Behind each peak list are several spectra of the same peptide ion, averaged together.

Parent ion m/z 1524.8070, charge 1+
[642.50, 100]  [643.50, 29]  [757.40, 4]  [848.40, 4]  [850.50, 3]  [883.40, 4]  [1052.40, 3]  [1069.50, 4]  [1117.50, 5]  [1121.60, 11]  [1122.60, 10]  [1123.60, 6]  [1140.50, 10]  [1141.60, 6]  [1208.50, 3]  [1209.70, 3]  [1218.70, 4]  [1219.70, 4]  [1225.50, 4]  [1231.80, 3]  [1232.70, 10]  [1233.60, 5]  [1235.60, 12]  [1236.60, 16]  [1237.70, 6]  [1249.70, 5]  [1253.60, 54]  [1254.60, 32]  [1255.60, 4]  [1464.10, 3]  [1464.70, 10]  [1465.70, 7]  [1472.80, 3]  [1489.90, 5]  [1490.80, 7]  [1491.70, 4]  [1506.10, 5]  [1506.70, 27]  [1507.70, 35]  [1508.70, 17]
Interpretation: FKQHVQDWAIPR (confidence 99%)
PTMs: none | Monoisotopic mass: 1523.7997 Da | Matched intensity: 74% | Bond coverage: 6 of 11 | Protein match: L-gulonolactone oxidase (Gulo, P10867) | Residues: 302-313 | Taxon: Rattus norvegicus | Residues the ladder does not order: F1-K2, H4-Q6, W8-A9, P11-R12
Fragment matches: 642.50: y5 | 643.50: y5+i | 757.40: y6 | 1121.60: y9 | 1140.50: b9 | 1141.60: b9+i | 1232.70: y10-NH3 | 1233.60: y10-NH3+i | 1235.60: b10-H2O | 1236.60: b10-NH3 | 1237.70: b10-NH3+i | 1249.70: y10 | 1253.60: b10 | 1254.60: b10+i | 1506.70: precursor-H2O | 1507.70: precursor-NH3

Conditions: Biological source: Rattus norvegicus. Note that fragmentation was by CID. Expect fragment mass errors of up to 0.5 m/z.